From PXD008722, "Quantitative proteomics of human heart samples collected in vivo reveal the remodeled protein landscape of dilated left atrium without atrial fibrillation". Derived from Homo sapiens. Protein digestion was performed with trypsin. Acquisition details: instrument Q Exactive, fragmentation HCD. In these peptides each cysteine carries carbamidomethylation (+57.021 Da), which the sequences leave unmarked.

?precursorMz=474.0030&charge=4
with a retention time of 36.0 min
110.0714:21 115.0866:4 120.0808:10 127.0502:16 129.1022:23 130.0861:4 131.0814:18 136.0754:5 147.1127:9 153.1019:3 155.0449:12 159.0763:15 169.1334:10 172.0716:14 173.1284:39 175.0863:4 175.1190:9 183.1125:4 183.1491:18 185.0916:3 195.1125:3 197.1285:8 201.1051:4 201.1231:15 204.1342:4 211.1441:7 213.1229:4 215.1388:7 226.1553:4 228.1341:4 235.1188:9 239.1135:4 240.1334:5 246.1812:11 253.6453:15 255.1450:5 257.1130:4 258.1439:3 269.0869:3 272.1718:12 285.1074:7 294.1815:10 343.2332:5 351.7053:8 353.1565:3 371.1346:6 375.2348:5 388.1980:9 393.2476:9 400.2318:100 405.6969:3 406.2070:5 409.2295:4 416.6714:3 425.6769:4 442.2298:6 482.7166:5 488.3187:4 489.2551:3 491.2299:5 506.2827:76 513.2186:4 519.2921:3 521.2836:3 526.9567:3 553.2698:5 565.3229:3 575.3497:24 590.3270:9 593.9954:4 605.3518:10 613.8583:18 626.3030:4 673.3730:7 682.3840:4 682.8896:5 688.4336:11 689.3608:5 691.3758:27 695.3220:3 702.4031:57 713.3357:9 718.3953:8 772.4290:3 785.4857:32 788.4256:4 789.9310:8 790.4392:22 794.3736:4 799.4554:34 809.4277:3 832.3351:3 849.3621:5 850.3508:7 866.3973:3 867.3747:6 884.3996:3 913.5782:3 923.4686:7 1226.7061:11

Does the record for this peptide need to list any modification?
No, nothing to report.

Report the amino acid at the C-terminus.
R = arginine.

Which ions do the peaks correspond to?
- y1 +R, 175.1190
- y2 +P, 272.1718
- y3 +H, 409.2295
- y4 +P, 506.2827
- y4++, 253.6453
- y5 +V, 605.3518
- y6 +P, 702.4031
- y6++, 351.7053
- y7 +P, 799.4554
- y7++, 400.2318
- b2 +GN, 172.0716
- b8, 884.3996
- b9++ +P, 491.2299
- y2-NH3, 255.1450
- y4-NH3, 489.2551
- b2-NH3, 155.0449
- b3-NH3, 269.0869
- b8-H2O, 866.3973
- b8-NH3, 867.3747
- b9-NH3++, 482.7166
- int. PV-CO, 169.1334
- int. IS-CO, 173.1284
- int. IS-H2O, 183.1125
- int. PI-CO, 183.1491
- int. SP, 185.0916
- int. PP, 195.1125
- int. PV, 197.1285
- int. IS, 201.1231
- int. PI, 211.1441
- int. PH, 235.1188
- int. PPV, 294.1815
- int. NFNH, 513.2186
- Imm-H, 110.0714
- Imm-F, 120.0808

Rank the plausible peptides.
GNNFNHISPIPPVPHPR
ID confidence: confident

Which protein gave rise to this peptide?
Palmdelphin (PALMD, Q9NP74), residues 314 to 330.

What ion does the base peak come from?
The m/z 400.2318 peak is y7++, meaning the last 7 residues (PPVPHPR), charge 2+.

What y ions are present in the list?
y1, y2, y3, y4, y5, y6 and y7.